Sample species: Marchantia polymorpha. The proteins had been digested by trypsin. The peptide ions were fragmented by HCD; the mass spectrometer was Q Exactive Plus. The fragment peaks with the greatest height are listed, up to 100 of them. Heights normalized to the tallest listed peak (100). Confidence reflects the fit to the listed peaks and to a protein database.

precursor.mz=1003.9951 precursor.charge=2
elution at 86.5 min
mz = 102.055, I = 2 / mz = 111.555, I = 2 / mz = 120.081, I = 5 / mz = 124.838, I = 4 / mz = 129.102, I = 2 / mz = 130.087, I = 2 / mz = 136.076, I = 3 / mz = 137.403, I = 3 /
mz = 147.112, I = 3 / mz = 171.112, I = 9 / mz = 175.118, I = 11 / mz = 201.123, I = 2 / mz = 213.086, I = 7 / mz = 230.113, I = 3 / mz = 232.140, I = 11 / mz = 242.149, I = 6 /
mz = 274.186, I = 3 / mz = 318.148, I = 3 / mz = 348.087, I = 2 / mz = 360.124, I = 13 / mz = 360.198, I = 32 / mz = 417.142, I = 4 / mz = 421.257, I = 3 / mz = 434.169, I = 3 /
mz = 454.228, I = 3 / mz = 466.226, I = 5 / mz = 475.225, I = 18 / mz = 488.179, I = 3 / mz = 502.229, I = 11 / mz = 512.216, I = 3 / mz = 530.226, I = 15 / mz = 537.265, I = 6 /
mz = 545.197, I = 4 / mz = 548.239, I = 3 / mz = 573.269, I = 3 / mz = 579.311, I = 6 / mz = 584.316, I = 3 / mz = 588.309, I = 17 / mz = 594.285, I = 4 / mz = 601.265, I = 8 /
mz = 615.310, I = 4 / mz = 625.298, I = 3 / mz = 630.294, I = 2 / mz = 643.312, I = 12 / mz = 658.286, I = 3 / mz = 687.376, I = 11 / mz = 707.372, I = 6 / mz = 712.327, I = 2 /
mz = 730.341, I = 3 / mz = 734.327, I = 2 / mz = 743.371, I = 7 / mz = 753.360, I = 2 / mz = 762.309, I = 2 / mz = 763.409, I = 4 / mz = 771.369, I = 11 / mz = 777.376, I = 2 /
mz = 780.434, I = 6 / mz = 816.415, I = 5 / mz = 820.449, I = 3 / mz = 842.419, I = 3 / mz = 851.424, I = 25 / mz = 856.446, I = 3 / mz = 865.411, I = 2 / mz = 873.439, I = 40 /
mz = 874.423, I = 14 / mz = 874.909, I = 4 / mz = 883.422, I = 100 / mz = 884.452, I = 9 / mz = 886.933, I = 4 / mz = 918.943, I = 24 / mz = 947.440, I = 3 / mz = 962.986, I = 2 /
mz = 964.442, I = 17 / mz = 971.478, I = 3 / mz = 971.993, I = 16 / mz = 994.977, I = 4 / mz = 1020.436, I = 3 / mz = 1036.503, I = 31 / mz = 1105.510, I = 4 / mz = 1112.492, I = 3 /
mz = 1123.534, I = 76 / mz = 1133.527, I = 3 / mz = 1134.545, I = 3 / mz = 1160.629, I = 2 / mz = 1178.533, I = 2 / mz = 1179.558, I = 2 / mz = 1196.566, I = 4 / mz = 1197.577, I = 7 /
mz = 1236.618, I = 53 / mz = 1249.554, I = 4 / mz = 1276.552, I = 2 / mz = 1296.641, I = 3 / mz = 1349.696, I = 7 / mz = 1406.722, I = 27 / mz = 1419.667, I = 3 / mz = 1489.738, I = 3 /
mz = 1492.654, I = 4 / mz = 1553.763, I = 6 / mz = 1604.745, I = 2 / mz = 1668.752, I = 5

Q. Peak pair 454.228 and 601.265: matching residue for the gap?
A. They sit 147.037 apart, and that matches methionine (M) with oxidation (residue mass 147.035).

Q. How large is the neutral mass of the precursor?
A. In daltons, 2005.976, from (m/z − 1.00728) × 2.

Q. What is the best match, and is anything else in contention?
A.
* LGAPDM[Oxidation]GLLSYGEVLDQGR | 0.99

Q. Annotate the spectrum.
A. 102.055 -> imm(E); 136.076 -> imm(Y); 171.112 -> b2; 175.118 -> y1; 201.123 -> LS internal; 213.086 -> PD internal; 232.140 -> y2; 242.149 -> b3; 318.148 -> M[Oxidation]GL internal; 360.124 -> PDM[Oxidation] internal; 360.198 -> y3; 417.142 -> PDM[Oxidation]G internal; 454.228 -> b5; 475.225 -> y4; 530.226 -> PDM[Oxidation]GL internal; 537.265 -> b6-CH4SO; 573.269 -> a6; 588.309 -> y5; 594.285 -> b7-CH4SO; 601.265 -> b6; 630.294 -> a7; 643.312 -> PDM[Oxidation]GLL internal; 658.286 -> b7; 687.376 -> y6; 707.372 -> b8-CH4SO; 743.371 -> a8; 753.360 -> b8-H2O; 771.369 -> b8; 777.376 -> y14²⁺; 816.415 -> y7; 820.449 -> b9-CH4SO; 851.424 -> y16-CH4SO²⁺; 873.439 -> y8; 874.423 -> y16-H2O²⁺; 874.909 -> y16-NH3²⁺; 883.422 -> y16²⁺; 884.452 -> b9; 918.943 -> y17²⁺; 971.478 -> b10; 971.993 -> p-CH4SO²⁺; 1036.503 -> y9; 1123.534 -> y10; 1134.545 -> b11; 1236.618 -> y11; 1349.696 -> y12; 1406.722 -> y13; 1419.667 -> b14; 1553.763 -> y14

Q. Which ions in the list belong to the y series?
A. y1, y2, y3, y4, y5, y6, y7, y8, y9, y10, y11, y12, y13, y14, y16 and y17.

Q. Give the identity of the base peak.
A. At m/z 883.422: y16²⁺, corresponding to the last 16 residues (PDMGLLSYGEVLDQGR), charge 2+.